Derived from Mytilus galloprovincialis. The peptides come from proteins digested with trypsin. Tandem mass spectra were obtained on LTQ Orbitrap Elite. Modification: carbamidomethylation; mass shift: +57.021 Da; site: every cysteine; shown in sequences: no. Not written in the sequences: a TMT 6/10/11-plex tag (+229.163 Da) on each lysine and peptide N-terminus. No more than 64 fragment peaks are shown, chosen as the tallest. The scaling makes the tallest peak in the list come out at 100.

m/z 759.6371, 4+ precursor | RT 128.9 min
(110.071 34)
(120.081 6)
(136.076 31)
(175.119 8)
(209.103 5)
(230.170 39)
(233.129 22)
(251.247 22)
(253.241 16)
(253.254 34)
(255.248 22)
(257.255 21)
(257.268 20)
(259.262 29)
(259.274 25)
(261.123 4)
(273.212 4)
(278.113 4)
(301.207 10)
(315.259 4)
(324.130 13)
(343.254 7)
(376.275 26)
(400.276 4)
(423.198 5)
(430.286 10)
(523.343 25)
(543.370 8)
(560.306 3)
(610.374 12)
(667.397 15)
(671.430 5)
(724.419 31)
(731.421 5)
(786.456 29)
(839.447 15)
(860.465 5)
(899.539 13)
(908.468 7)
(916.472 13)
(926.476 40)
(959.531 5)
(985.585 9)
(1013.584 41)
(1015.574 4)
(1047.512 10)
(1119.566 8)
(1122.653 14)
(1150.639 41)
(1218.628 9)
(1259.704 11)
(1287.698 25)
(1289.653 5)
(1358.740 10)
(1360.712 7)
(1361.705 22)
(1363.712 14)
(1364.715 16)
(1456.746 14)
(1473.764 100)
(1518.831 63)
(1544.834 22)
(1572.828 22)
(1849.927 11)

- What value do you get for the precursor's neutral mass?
  (m/z − 1.00728) × 4 = 3034.519 Da.

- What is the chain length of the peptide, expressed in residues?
  The peptide has 23 residues.

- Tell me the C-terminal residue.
  Lysine (K).

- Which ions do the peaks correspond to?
  376.275 = y1 | 523.343 = y2 | 610.374 = y3 | 667.397 = y4 | 724.419 = y5 | 839.447 = y6 | 926.476 = y7 | 343.254 = b1 | 430.286 = b2 | 543.370 = b3 | 671.430 = b4 | 786.456 = b5 | 899.539 = b6 | 1013.584 = b7 | 1150.639 = b8 | 1287.698 = b9 | 1358.740 = b10 | 1473.764 = b11 | 1572.828 = b12 | 1849.927 = b14 | 908.468 = y7-H2O | 1456.746 = b11-NH3 | 916.472 = b14-H2O 2+ | 315.259 = a1 | 985.585 = a7 | 1122.653 = a8 | 1259.704 = a9 | 1544.834 = a12 | 209.103 = int HA | 233.129 = int PY-CO | 261.123 = int PY | 278.113 = int YN | 324.130 = int HAD | 423.198 = int HADV | 110.071 = Imm-H | 120.081 = Imm-F | 136.076 = Imm-Y | 230.170 = tag ion

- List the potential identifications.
  LSLQDLNHHADVYNPYSDGGSFK (secure)
Another precursor seems to contribute: AVCVEAGMIALR (2+, m/z 759.92): 175.119 = y1 | 400.276 = b2 | 560.306 = b3 | 731.421 = y7 | 860.465 = y8 | 959.531 = y9 | 1047.512 = b8 | 1119.566 = y10 | 1218.628 = y11